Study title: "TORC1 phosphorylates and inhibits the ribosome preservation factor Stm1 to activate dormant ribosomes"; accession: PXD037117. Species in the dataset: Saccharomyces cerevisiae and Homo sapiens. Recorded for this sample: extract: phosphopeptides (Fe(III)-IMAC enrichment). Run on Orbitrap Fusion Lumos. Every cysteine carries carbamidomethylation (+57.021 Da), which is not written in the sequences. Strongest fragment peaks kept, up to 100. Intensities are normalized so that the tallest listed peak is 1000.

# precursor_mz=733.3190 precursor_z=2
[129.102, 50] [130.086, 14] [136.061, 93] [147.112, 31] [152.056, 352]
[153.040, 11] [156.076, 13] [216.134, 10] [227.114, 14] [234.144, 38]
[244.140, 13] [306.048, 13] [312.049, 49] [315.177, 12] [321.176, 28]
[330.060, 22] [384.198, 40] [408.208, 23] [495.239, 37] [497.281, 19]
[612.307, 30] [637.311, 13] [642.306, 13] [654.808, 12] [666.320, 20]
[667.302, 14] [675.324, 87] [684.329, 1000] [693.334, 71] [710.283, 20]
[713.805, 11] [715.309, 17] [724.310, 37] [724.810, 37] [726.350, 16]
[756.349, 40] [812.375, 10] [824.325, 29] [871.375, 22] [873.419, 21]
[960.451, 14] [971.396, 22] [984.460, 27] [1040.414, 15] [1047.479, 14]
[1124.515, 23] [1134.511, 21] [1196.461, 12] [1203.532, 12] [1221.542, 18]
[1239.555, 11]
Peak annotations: 147.112 [y1]; 234.144 [y2]; 321.176 [y3]; 408.208 [y4]; 495.239 [y5]; 642.306 [y6]; 756.349 [y7]; 871.375 [y8]; 984.460 [y9]; 244.140 [b2]; 315.177 [b3]; 710.283 [b6]; 824.325 [b7]; 971.396 [b8]; 129.102 [y1-H2O]; 130.086 [y1-NH3]; 216.134 [y2-H2O]; 1124.515 [y11-H3PO4]; 227.114 [b2-NH3]; 384.198 [b4-H3PO4]; 497.281 [b5-H3PO4]; 612.307 [b6-H3PO4]; 726.350 [b7-H3PO4]; 873.419 [b8-H3PO4]; 960.451 [b9-H3PO4]; 1040.414 [b9-H2O]; 1047.479 [b10-H3PO4]; 1134.511 [b11-H3PO4]; 1221.542 [b12-H3PO4]; 684.329 [precursor-H3PO4++]; 724.310 [precursor-H2O++]; 724.810 [precursor-NH3++]
Proposed sequence: SRAS[Phospho]LDNFSSSSK
How sure: secure
Also possible: none found
Modified residues: phosphorylation on S4
Calculated monoisotopic mass: 1464.6246 Da
Intensity explained: 67%
Cleavages seen: 11 of 12
Observed mass: 1464.623 Da
Residues the ladder does not order: S1-R2